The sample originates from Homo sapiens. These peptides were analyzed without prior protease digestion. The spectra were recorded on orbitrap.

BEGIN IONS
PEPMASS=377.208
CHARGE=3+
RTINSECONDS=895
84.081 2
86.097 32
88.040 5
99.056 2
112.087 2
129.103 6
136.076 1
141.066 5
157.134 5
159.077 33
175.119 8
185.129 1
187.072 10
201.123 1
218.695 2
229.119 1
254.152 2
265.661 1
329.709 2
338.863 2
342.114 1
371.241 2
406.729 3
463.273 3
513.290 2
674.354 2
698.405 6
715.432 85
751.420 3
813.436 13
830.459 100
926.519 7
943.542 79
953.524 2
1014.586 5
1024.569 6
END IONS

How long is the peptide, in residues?
10 residues.

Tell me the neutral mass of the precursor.
(m/z − 1.00728) × 3 = 1128.602 Da.

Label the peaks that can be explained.
175.119 is y1 +R; 265.661 is y4^2 +QAR; 329.709 is y5^2 +K; 715.432 is y6 +G; 830.459 is y7 +D; 943.542 is y8 +I; 1014.586 is y9 +A; 338.863 is y9^3; 187.072 is b2 +DA; 513.290 is y4-NH3; 698.405 is y6-NH3; 813.436 is y7-NH3; 406.729 is y7-H2O^2; 926.519 is y8-NH3; 463.273 is y8-H2O^2; 88.040 is a1; 159.077 is a2; 157.134 is internal AI-CO; 185.129 is internal AI; 201.123 is internal ID-CO; 229.119 is internal ID; 84.081 is K-NH3 immonium; 86.097 is L/I immonium; 112.087 is R-NH3 immonium

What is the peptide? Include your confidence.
{"DAIDGKQARR": "99%"}